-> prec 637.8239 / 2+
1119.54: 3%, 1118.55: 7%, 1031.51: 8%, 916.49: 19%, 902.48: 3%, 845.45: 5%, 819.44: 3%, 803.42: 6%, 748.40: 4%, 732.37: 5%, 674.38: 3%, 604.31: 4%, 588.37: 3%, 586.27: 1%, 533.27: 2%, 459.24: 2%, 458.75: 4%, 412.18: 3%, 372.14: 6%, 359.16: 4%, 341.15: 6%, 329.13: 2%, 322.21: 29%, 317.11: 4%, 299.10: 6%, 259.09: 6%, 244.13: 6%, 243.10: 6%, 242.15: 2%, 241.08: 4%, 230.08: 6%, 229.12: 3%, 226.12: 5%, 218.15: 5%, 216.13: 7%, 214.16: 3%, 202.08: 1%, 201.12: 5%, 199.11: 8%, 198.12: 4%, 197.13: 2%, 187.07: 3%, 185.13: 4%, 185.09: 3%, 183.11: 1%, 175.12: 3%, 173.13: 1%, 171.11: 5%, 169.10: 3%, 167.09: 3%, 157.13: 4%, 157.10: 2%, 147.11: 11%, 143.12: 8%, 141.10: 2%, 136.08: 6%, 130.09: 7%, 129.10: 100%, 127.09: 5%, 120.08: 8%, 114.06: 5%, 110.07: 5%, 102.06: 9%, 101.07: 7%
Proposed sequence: (+57.02)-VSDPAC(+57.02)GSIIAK (good, 90%)
Mods: carbamidomethylation on the N-terminus and carbamidomethylation on C6
Formula: C53H91N15O19S
Theoretical neutral mass: 1273.6336 Da
Error: -0.3 ppm
Matched intensity: 53%
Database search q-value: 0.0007
Measured neutral mass: 1273.633 Da
Order not fixed by the main ion series: G7-I10
Matched peaks: a1 at 129.10; y1-NH3 at 130.09; internal PA-CO at 141.10; y1 at 147.11; b1 at 157.10; internal IA-CO at 157.13; internal PA at 169.10; internal IA at 185.13; y2-NH3 at 201.12; a2 at 216.13; y2 at 218.15; b2-H2O at 226.12; b2 at 244.13; internal PAC(+57.02) at 329.13; b3-H2O at 341.15; b3 at 359.16; y9^2 at 458.75; internal PAC(+57.02)GSI at 586.27; y6 at 588.37; y7 at 748.40; y8 at 819.44; y9 at 916.49; y10 at 1031.51; y11 at 1118.55

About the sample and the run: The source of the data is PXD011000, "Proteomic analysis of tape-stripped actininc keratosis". Sample from Homo sapiens. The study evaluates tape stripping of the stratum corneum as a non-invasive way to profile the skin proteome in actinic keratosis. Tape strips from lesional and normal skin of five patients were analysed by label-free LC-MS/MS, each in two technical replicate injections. Experimental condition: material: skin stratum corneum (tape strip); clinical group: actinic keratosis lesion. Cleaved with trypsin. Instrument used: Q Exactive. Fragmentation used: HCD.